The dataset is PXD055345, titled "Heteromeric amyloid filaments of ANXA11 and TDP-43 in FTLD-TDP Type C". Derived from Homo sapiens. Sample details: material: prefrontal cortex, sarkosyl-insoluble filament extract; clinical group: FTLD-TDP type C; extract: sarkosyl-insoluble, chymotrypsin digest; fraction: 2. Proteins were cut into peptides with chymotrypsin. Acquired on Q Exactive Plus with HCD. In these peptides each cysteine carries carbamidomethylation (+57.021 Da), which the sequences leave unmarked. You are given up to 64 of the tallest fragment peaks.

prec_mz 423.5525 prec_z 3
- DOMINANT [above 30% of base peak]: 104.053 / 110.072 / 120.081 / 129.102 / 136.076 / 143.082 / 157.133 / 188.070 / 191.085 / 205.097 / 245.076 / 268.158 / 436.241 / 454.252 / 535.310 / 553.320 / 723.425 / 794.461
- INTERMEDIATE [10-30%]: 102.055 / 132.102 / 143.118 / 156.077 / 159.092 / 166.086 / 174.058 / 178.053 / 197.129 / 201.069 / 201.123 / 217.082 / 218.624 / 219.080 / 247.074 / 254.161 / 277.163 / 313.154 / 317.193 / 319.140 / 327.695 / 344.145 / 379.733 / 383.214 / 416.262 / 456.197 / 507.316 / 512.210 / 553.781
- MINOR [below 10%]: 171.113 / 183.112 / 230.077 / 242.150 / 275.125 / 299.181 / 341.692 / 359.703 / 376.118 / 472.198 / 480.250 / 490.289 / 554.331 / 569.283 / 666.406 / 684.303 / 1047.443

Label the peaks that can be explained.
156.077 is y(1); 383.214 is y(3); 454.252 is y(4); 553.320 is y(5); 277.163 is y(5)++; 666.406 is y(6); 723.425 is y(7); 794.461 is y(8); 247.074 is b(2); 376.118 is b(3); 436.241 is y(4)-H2O; 219.080 is a(2); 242.150 is int AGI; 299.181 is int AAR; 344.145 is int DEV; 102.055 is imm. E; 104.053 is imm. M; 110.072 is imm. H

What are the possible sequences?
MDEVAGIVAARH - 99%